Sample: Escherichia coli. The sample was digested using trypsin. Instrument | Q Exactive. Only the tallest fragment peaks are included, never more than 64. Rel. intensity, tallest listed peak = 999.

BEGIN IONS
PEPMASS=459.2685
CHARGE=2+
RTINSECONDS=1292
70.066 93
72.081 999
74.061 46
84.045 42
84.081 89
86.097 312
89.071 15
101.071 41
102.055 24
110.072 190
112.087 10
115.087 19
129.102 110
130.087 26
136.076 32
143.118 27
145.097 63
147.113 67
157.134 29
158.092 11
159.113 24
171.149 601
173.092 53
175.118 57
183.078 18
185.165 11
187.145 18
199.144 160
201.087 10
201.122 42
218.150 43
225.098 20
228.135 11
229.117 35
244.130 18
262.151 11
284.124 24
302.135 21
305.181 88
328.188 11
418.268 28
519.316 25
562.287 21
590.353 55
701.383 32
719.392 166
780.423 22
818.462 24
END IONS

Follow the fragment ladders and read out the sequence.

The precursor ion at m/z 459.2685 carries charge 2+, so its neutral mass is 916.522 Da.

Beginning at water plus a proton (19.018), read the y ions from the C-terminus:
y1 147.113: +128.095 = K
y2 218.150: +71.037 = A
y3 305.181: +87.031 = S
y4 418.268: +113.087 = L/I
y5 519.316: +101.048 = T
y6 590.353: +71.037 = A
y7 719.392: +129.039 = E
y8 818.462: +99.070 = V
Interval from the last y ion to the full peptide (MH+): 99.07 = V

Stepping through the b ions from the N-terminus, beginning from a proton (1.007):
b2 199.144: +198.137 = a gap consistent with V + V
b3 328.188: +129.044 = E

The matched sequence, VVEATLSAK, has a theoretical mass of 916.523 Da. Caveat: nothing in these steps tells L from I.

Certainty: 99%
Annotated peaks:
147.113: y1
218.150: y2
305.181: y3
418.268: y4
519.316: y5
590.353: y6
719.392: y7
818.462: y8
199.144: b2
328.188: b3
129.102: y1-H2O
130.087: y1-NH3
201.122: y2-NH3
701.383: y7-H2O
171.149: a2
145.097: internal AT-CO
173.092: internal AT
183.078: internal EA-H2O
201.087: internal EA
229.117: internal VE
284.124: internal EAT-H2O
302.135: internal EAT
72.081: immonium V
74.061: immonium T
84.045: immonium E-H2O
84.081: immonium K-NH3
86.097: immonium L/I
102.055: immonium E